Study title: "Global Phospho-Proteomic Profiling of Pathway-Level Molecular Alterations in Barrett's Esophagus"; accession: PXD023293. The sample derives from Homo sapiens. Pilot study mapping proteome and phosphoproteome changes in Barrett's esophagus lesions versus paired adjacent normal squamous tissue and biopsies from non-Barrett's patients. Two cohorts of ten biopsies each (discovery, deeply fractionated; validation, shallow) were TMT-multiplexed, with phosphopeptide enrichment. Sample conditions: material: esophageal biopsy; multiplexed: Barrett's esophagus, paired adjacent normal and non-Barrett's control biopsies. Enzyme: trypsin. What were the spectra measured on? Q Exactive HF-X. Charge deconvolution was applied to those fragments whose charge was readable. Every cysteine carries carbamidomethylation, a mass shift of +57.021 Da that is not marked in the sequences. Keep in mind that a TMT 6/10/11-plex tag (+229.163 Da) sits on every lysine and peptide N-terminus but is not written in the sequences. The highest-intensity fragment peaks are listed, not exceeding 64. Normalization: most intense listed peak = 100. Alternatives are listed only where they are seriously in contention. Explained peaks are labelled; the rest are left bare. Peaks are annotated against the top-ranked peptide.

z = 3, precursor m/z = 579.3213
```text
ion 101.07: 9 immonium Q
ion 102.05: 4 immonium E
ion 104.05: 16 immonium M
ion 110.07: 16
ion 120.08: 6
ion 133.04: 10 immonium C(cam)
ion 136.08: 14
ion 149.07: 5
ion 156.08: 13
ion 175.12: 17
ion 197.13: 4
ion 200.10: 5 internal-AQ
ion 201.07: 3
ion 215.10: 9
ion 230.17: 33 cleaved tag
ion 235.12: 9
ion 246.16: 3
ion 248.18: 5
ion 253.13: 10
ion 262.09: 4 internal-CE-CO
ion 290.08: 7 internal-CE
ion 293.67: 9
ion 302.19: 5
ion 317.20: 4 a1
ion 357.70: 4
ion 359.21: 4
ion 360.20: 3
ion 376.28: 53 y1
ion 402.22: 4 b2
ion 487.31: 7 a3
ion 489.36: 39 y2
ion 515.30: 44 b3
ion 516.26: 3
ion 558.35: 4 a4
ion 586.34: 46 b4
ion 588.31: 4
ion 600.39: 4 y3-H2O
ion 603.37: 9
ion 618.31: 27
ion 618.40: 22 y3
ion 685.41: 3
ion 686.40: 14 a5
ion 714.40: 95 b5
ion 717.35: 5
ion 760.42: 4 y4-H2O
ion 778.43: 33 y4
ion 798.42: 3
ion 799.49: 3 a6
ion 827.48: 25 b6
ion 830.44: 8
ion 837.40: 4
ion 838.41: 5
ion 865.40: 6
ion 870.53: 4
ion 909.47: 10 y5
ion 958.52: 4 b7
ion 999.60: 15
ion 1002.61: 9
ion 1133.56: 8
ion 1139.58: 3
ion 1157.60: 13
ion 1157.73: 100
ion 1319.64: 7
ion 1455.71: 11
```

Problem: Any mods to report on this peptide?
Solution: No reportable modification.

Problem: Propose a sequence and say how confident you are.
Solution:
  DGLAQLMCELK (secure, 99%)

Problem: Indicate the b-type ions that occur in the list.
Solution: b2, b3, b4, b5, b6 and b7.

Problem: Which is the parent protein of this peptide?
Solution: Bifunctional epoxide hydrolase 2 (EPHX2, P34913), residues 134 to 144.

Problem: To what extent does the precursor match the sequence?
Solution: Theoretical m/z 579.3211; mass error +0.4 ppm.

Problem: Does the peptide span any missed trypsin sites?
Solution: There are none.